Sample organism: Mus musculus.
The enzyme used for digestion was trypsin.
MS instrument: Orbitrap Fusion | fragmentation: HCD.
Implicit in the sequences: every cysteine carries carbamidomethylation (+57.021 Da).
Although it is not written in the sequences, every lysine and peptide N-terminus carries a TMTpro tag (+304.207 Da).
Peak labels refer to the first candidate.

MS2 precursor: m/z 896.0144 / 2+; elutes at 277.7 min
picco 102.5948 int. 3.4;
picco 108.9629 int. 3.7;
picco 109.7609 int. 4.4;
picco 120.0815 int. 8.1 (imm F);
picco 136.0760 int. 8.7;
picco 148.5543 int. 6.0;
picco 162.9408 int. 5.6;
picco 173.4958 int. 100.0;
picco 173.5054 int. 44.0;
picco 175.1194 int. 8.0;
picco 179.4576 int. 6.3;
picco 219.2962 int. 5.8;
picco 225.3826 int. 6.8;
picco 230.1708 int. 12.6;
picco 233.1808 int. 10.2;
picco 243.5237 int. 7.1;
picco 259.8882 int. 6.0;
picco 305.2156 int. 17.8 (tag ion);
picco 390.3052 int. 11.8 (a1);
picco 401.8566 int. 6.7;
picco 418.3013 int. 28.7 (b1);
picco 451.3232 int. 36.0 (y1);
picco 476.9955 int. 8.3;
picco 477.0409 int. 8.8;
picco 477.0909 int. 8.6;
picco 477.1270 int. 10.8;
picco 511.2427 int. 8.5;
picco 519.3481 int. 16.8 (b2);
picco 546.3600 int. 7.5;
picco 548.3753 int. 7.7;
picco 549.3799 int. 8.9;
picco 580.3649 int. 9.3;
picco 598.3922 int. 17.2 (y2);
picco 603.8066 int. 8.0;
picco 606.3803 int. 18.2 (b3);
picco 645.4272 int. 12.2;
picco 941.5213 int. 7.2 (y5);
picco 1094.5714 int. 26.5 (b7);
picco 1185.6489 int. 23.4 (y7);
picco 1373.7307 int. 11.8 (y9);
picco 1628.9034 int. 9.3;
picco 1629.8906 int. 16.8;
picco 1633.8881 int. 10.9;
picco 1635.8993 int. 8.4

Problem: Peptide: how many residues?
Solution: 10 amino acid residues.

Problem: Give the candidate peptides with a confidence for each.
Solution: LTSPFEDVFK
Posterior probability: 99%
Other contenders: none found

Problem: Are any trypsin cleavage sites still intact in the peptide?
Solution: Missed sites: 0.

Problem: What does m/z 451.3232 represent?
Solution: At m/z 451.3232: y1, corresponding to the last residue (K), charge 1+.

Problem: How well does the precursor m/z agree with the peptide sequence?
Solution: Using the theoretical m/z of 896.0128, one obtains an error of +1.7 ppm.